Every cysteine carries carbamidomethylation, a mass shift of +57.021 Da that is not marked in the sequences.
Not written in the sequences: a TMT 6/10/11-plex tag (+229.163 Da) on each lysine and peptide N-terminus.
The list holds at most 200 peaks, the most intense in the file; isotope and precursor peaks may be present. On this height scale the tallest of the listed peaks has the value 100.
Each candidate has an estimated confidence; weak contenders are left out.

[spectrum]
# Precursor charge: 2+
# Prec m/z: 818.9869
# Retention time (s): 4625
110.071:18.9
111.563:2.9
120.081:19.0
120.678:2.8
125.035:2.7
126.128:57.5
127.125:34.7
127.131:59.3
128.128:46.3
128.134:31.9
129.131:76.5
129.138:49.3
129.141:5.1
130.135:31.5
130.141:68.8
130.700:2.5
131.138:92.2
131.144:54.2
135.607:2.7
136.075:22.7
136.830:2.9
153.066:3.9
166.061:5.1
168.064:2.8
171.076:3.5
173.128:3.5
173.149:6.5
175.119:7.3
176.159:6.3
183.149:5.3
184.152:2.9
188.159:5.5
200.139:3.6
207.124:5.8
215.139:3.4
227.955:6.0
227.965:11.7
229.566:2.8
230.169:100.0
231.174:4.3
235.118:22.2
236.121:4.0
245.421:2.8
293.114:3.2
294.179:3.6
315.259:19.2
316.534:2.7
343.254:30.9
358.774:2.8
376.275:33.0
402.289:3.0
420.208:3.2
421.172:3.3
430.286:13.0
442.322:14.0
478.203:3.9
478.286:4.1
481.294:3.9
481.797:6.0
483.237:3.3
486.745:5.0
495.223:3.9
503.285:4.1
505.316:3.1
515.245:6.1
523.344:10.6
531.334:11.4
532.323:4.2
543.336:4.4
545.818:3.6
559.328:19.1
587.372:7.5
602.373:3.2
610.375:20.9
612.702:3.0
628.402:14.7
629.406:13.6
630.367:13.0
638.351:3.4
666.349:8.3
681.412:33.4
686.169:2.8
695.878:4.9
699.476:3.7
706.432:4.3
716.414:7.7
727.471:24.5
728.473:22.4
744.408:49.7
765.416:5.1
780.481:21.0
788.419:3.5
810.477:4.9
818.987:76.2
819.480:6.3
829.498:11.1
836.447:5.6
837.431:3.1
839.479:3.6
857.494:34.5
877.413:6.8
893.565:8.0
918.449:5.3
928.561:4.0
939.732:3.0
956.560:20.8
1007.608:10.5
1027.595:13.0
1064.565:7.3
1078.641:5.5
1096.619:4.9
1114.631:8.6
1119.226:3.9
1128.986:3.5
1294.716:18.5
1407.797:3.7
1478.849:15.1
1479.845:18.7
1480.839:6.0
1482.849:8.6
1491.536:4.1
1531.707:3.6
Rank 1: ISEANLVASFK
P(correct): 99%
Other contenders: -
Modified residues: only the fixed ones; Monoisotopic mass: 1635.9602 Da; Precursor error: -0.6 ppm; Intensity explained: 72%; Bond coverage: 10 of 10; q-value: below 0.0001; Order not fixed by the main ion series: none
Peak labels:
ion	m/z
whole tag	230.169
reporter	131.138
reporter	129.131
prec²⁺	818.987
reporter	130.141
reporter	127.131
reporter	126.128
reporter	131.144
b5	744.408
reporter	129.138
reporter	128.128
reporter	127.125
b6	857.494
y4	681.412
y1	376.275
reporter	128.134
reporter	130.135
b1	343.254
y5	780.481
y3	610.375
b7	956.560
a1	315.259
b3	559.328
F immonium	120.081
y10	1294.716
b8	1027.595
b2	430.286
b4	630.367
a3	531.334
a6	829.498
y2	523.344
y7	1007.608
b9	1114.631
y6	893.565
a5	716.414
y8	1078.641
reporter	129.141
prec-NH3²⁺	810.477
b9-H2O	1096.619
whole tag M+1	231.174
a7	928.561
b6-H2O	839.479
a4	602.373
a2	402.289

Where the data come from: The sample was prepared from Drosophila melanogaster. Sample conditions: material: embryos; time: 18-24 h after egg laying; extract: anti-HA immunoprecipitation; mixed conditions: BRWD3-HA IP and Oregon-R control IP, 3 replicates each. Protease used: trypsin. The mass spectrometer used was Orbitrap Fusion, with HCD as the fragmentation method.